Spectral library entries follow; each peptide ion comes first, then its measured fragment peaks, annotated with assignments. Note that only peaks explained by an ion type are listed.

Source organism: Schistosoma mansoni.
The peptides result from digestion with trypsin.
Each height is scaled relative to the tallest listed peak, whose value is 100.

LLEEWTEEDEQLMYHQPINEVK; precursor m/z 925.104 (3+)
199.180	86	a(2)+
227.175	49	b(2)+
246.181	18	y(2)+
356.219	13	b(3)+
373.136	8	internal DEQ
485.262	8	b(4)+
489.266	18	y(4)+
699.404	100	y(6)+
810.435	26	y(7)-NH3+
827.466	15	y(7)+
863.409	12	y(14)-H2O++
964.521	34	y(8)+
1127.582	45	y(9)+
1258.629	35	y(10)+
1371.704	12	y(11)+
Certainty: 99%

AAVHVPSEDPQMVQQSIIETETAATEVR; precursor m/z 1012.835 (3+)
226.119	10	internal PQ
228.134	3	internal VQ
243.134	2	internal IE
257.125	3	internal QQ
274.187	10	y(2)+
356.195	1	internal VQQ
359.174	2	internal QMV
379.209	12	b(4)+
403.231	2	y(3)+
429.161	3	internal PSED
450.283	7	a(5)+
478.277	33	b(5)+
504.279	6	y(4)+
575.316	14	y(5)+
631.795	4	b(12)++
646.355	13	y(6)+
747.399	29	y(7)+
791.406	3	b(8)+
876.441	9	y(8)+
906.429	35	b(9)+
977.491	40	y(9)+
1088.523	8	y(10)-H2O+
1106.531	57	y(10)+
1131.538	27	b(11)+
1201.599	8	y(11)-H2O+
1219.616	100	y(11)+
1262.573	19	b(12)+
1314.686	2	y(12)-H2O+
1332.697	14	y(12)+
1361.646	32	b(13)+
1419.734	28	y(13)+
1489.712	6	b(14)+
1530.769	3	y(14)-NH3+
1547.774	13	y(14)+
1657.835	4	y(15)-H2O+
1675.847	11	y(15)+
1905.969	2	y(17)+
Certainty: 99%

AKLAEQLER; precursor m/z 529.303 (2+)
84.045	14	Imm-E-H2O
84.081	74	Imm-K-NH3
86.097	100	Imm-L/I
101.108	4	Imm-K
102.055	11	Imm-E
158.092	8	y(1)-NH3+
175.119	33	y(1)+
183.113	5	b(2)-NH3+
200.139	8	b(2)+
545.304	3	y(4)+
674.340	4	y(5)+
745.383	20	y(6)+
858.468	23	y(7)+
Certainty: 98%

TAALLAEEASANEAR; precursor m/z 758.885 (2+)
145.098	7	a(2)+
158.093	3	y(1)-NH3+
173.092	23	b(2)+
175.119	14	y(1)+
185.129	8	internal AL
226.119	3	b(3)-H2O+
227.176	7	internal LL
244.129	53	b(3)+
246.157	8	y(2)+
256.166	3	internal AAL
329.219	9	a(4)+
339.204	3	b(4)-H2O+
357.213	17	b(4)+
452.288	4	b(5)-H2O+
489.243	3	y(4)+
560.281	6	y(5)+
647.312	23	y(6)+
718.348	28	y(7)+
847.396	21	y(8)+
976.434	45	y(9)+
1029.452	4	y(10)-H2O+
1047.473	100	y(10)+
1160.550	56	y(11)+
Certainty: 99%

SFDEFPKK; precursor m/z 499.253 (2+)
70.065	9	Imm-P
84.045	2	Imm-E-H2O
84.081	10	Imm-K-NH3
102.055	2	Imm-E
120.081	37	Imm-F
129.102	27	y(1)-H2O+
130.086	6	y(1)-NH3+
147.113	9	y(1)+
207.112	100	a(2)+
217.080	2	internal DE-CO
217.134	2	internal FP-CO
226.155	40	internal PK
235.106	9	b(2)+
245.076	7	internal DE
245.129	1	internal FP
257.197	1	y(2)-H2O+
263.102	4	internal FD
275.207	6	y(2)+
350.134	4	b(3)+
354.249	2	y(3)-H2O+
372.260	35	y(3)+
373.222	2	internal FPK
392.147	3	internal FDE
630.357	2	y(5)-H2O+
648.372	4	y(5)+
745.388	1	y(6)-H2O+
763.397	18	y(6)+
Certainty: 99%

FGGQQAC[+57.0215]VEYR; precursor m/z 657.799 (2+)
101.071	15	Imm-Q
115.050	6	internal GG
120.081	48	Imm-F
136.075	2	Imm-Y
158.092	1	y(1)-NH3+
175.119	11	y(1)+
177.102	7	a(2)+
186.087	9	internal GQ
205.097	20	b(2)+
232.075	2	internal AC[+57.0215]
243.109	9	internal GGQ
257.124	2	internal QQ
262.119	6	b(3)+
314.145	2	internal GQQ
321.156	2	y(2)-NH3+
338.182	29	y(2)+
362.182	2	a(4)+
373.150	2	b(4)-NH3+
390.177	7	b(4)+
467.225	23	y(3)+
549.270	2	y(4)-NH3+
566.295	20	y(4)+
709.301	5	y(5)-NH3+
726.323	59	y(5)+
797.361	100	y(6)+
907.412	4	y(7)-H2O+
908.398	22	y(7)-NH3+
925.419	62	y(7)+
1036.449	7	y(8)-NH3+
1110.497	11	y(9)+
1150.487	4	y(10)-NH3+
1167.520	23	y(10)+
Certainty: 99%